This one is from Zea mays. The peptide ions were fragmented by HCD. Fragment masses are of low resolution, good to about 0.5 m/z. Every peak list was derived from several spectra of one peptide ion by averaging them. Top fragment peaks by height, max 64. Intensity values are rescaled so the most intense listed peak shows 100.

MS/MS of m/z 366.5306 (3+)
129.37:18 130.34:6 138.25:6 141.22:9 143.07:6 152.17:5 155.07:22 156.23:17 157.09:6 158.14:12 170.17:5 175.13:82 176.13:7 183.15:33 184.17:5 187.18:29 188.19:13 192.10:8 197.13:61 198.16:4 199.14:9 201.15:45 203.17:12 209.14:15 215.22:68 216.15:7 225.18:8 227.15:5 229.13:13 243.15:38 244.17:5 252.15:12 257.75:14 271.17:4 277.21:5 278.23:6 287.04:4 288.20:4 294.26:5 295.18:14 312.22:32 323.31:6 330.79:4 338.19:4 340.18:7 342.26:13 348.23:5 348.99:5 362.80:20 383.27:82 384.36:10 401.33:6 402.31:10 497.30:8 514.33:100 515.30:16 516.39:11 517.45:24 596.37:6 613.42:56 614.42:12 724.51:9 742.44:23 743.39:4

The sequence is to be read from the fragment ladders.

In neutral form, the 3+ precursor at m/z 366.5306 has a mass of 1096.570 Da.

y ions in order from the C-terminus, measured from water plus a proton (19.018):
y1 175.13: +156.11 = R
y2 312.22: +137.09 = H
y3 383.27: +71.05 = A
y4 514.33: +131.06 = M
y5 613.42: +99.09 = V
y6 742.44: +129.02 = E
From the final y ion to the full peptide (MH+): 355.14 = a gap (residues unknown)

Together the steps give [355.14 Da]EVMAHR, with each open stretch written as its mass.

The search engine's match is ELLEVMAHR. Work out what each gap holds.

355.14: ELL, 355.211 by calculation
Calculated mass 1096.570 Da; observed 1096.570 Da.

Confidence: high, 99%
Interpreted peaks: 158.14: y1-NH3+ | 175.13: y1+ | 215.22: a2+ | 225.18: b2-H2O+ | 243.15: b2+ or b4++ | 257.75: y4++ | 294.26: y2-H2O+ | 295.18: y2-NH3+ | 312.22: y2+ | 362.80: y6-H2O++ | 383.27: y3+ | 384.36: y3+ isotope | 497.30: y4-NH3+ | 514.33: y4+ | 515.30: y4+ isotope | 596.37: y5-NH3+ | 613.42: y5+ | 614.42: y5+ isotope | 742.44: y6+ | 743.39: y6+ isotope